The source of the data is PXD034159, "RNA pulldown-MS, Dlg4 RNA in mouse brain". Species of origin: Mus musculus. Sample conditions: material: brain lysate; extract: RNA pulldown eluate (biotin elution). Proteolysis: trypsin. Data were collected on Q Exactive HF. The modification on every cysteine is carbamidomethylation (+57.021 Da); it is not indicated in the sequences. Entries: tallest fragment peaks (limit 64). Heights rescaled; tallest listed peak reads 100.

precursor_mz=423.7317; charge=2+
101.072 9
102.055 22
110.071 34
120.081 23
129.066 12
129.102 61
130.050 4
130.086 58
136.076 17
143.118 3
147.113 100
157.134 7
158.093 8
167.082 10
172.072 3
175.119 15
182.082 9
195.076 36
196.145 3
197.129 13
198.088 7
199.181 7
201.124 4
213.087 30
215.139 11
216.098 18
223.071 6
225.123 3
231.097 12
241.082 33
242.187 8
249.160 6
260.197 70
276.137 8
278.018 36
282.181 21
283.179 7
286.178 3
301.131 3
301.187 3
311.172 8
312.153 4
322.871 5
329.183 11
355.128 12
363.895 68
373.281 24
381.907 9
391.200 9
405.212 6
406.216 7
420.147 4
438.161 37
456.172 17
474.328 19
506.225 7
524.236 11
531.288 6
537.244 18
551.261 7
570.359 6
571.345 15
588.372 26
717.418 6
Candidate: EENTLLK, 0.99
PTMs: none | Formula: C36H63N9O14 | Calculated mass: 845.4494 Da | Precursor error: -0.7 ppm | Cleavages seen: 6 of 6 | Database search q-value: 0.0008 | Source protein: Unconventional myosin-Va (Myo5a, Q99104) | Residues: 1029-1035 | Species: Mus musculus | Observed mass: 845.449 Da | Order taken from the database: none
Peak assignments: 147.113 y1, 260.197 y2, 129.102 y1-H2O, 130.086 y1-NH3, 241.082 b2-H2O, 588.372 y5, 373.281 y3, 102.055 a1, 474.328 y4, 456.172 b4-H2O, 571.345 y5-NH3, 231.097 a2, 355.128 b3-H2O, 329.183 internal NTL, 311.172 internal NTL-H2O, 242.187 y2-H2O, 570.359 y5-H2O, 717.418 y6, 286.178 y5-NH3²⁺